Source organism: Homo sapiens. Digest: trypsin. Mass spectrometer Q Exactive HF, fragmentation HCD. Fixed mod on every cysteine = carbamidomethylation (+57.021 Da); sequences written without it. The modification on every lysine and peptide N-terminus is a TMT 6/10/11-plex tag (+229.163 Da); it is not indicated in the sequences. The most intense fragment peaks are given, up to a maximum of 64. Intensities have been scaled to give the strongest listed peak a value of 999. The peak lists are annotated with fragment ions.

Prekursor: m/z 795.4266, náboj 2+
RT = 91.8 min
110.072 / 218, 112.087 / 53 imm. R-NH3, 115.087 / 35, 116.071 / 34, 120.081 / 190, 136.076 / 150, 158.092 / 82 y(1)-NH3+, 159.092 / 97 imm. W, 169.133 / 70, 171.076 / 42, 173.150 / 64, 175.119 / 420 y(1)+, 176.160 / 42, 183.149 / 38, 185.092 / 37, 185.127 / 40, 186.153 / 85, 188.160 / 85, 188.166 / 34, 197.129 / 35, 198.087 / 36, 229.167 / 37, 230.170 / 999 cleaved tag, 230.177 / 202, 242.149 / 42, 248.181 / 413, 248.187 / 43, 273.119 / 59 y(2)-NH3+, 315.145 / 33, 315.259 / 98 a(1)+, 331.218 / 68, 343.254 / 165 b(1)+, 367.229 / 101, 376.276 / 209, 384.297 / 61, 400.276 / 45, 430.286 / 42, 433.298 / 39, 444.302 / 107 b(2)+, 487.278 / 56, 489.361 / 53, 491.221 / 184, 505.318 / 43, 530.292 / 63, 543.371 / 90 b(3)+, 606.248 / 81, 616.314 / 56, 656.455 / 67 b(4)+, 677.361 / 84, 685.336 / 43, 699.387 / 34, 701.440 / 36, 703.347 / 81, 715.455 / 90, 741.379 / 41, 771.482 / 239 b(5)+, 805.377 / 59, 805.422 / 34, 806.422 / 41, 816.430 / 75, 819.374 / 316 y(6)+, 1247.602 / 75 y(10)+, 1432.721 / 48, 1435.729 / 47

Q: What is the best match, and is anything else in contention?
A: {"LTVLDWQQSDR": "98%"}

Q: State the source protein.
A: Transcription elongation factor, mitochondrial (TEFM, Q96QE5), residues 189 to 199.

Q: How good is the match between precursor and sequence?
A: By calculation the m/z is 795.4279, which means an error of -1.6 ppm.

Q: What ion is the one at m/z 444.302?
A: The identity of the m/z 444.302 peak is b(2)+: the first 2 residues (LT), charge 1+.